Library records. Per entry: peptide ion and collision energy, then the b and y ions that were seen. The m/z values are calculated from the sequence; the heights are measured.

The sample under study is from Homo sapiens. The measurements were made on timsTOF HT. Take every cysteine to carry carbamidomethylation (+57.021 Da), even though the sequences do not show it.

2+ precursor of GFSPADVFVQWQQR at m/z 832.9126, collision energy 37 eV
431.24 999 y3
460.22 621 b5
575.25 562 b6
617.32 764 y4
674.31 579 b7
745.37 915 y5
821.38 487 b8
844.44 705 y6
920.45 361 b9
991.51 386 y7
1276.64 378 y10

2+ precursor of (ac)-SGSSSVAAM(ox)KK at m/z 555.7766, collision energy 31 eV
493.28 377 y4
564.32 542 y5
663.39 578 y6
689.31 999 b8
750.42 306 y7
837.45 326 y8
981.50 251 y10

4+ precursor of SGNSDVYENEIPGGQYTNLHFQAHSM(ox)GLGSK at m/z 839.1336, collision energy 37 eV
461.16 287 b5
560.23 287 b6
658.31 568 y12++
695.34 464 y7
723.29 575 b7
832.40 438 y8
852.34 444 b8
903.93 313 y16++
966.38 405 b9
996.47 777 y18++
1024.98 477 y19++
1073.51 999 y20++
1095.42 353 b10
1208.51 979 b11
1251.60 503 y23++
1315.62 229 y12

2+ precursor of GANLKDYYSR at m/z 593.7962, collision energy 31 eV
262.15 692 y2
356.19 838 b4
588.28 707 y4
599.31 930 b6
703.30 999 y5
831.40 692 y6
944.48 492 y7

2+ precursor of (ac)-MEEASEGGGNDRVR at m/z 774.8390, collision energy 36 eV
430.29 753 y3
503.18 401 b4
716.38 999 y6
719.26 712 b6
773.40 328 y7

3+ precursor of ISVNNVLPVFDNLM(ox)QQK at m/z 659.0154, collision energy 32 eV
520.25 965 y8++
528.28 837 b5
550.27 521 y4
618.31 563 y10++
627.35 658 b6
663.35 589 y5
740.43 914 b7
777.39 666 y6
892.42 529 y7
1039.49 401 y8
1138.56 957 y9
1235.61 999 y10
1312.69 948 b12